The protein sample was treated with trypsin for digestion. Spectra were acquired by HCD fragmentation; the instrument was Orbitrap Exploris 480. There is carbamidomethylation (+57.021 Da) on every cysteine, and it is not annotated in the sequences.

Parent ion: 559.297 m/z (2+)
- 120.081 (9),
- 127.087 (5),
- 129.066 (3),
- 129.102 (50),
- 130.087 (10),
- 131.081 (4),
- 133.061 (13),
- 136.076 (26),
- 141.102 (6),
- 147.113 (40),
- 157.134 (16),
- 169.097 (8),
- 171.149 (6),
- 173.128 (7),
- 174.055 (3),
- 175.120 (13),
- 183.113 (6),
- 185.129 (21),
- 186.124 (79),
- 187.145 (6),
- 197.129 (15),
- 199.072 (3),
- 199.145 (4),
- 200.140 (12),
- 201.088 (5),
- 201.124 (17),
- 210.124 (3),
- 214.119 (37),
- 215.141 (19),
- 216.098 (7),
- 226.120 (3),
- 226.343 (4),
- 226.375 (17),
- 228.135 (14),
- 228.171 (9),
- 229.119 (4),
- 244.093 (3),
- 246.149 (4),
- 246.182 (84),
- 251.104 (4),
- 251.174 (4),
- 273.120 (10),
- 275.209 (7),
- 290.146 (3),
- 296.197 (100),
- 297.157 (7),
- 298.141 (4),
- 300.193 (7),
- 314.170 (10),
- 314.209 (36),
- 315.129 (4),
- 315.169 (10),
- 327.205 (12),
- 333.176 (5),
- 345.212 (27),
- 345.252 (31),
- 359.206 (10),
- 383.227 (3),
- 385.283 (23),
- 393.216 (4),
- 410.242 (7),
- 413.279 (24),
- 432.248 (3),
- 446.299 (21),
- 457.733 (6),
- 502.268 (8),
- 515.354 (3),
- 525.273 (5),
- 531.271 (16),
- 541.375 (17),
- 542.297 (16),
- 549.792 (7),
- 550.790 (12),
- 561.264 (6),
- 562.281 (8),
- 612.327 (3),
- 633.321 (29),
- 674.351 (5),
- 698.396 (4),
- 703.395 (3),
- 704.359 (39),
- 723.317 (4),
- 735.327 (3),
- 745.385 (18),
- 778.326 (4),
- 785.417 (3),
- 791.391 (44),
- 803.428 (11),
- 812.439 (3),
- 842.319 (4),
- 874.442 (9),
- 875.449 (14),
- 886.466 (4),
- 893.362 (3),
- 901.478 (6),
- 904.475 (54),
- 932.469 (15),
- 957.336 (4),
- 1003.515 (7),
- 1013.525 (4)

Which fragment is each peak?
147.113 is y1 +K, 246.182 is y2 +V, 432.248 is y4 +GE, 633.321 is y7 +GGS, 704.359 is y8 +A, 791.391 is y9 +S, 904.475 is y10 +L, 214.119 is b2 +NV, 327.205 is b3 +L, 542.297 is b6 +SAG, 129.102 is y1-18, 130.087 is y1-17, 228.171 is y2-18, 886.466 is y10-18, 525.273 is b6-17, 186.124 is a2, 216.098 is int. SAG, 273.120 is int. SAGG, 300.193 is int. VLS

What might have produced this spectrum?
1) NVLSAGGSGEVK | 0.99